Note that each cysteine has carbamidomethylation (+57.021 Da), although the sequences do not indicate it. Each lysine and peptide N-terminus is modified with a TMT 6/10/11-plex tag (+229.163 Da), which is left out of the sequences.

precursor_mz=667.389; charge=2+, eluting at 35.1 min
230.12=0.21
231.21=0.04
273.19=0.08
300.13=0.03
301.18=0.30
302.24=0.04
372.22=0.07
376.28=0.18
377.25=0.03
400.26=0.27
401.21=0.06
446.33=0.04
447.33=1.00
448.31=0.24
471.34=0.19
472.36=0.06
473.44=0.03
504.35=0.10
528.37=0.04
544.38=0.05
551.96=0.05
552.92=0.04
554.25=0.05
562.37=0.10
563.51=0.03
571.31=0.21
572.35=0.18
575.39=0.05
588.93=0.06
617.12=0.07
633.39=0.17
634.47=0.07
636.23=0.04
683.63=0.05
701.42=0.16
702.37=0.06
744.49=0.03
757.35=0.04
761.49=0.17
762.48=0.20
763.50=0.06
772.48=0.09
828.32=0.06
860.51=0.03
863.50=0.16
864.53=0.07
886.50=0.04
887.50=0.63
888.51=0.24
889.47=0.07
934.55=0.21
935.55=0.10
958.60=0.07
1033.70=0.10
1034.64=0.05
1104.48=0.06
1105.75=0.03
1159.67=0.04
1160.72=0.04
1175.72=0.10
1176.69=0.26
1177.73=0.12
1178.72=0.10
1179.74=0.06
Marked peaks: 376.28 [y1] | 447.33 [y2] | 562.37 [y3] | 633.39 [y4] | 762.48 [y5] | 863.50 [y6] | 934.55 [y7] | 1033.70 [y8] | 301.18 [b1] | 400.26 [b2] | 471.34 [b3] | 701.42 [b5] | 772.48 [b6] | 887.50 [b7] | 958.60 [b8] | 273.19 [a1] | 372.22 [a2] | 377.25 [y1 13C] | 401.21 [b2 13C] | 448.31 [y2 13C] | 472.36 [b3 13C] | 563.51 [y3 13C] | 634.47 [y4 13C] | 702.37 [b5 13C] | 763.50 [y5 13C] | 864.53 [y6 13C] | 888.51 [b7 13C] | 935.55 [y7 13C] | 1034.64 [y8 13C]
Match: AVATEADAK, 0.99
PTMs: only the fixed ones; Intensity explained: 66%; Species: Pelagomonas calceolata

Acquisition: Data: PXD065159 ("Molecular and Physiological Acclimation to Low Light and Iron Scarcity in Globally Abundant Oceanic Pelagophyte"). The sample under study is from Pelagomonas calceolata. Recorded for this sample: strain: CCMP1756; material: cells; medium: Aquil synthetic seawater; mixed conditions: iron replete, deplete and resupply at high and low light, day and night, plus pooled reference; fraction: 3. The protein sample was treated with trypsin for digestion. Fragmentation by CID; spectra measured on LTQ Orbitrap Velos. The fragment scans are low resolution (about ±0.5 m/z).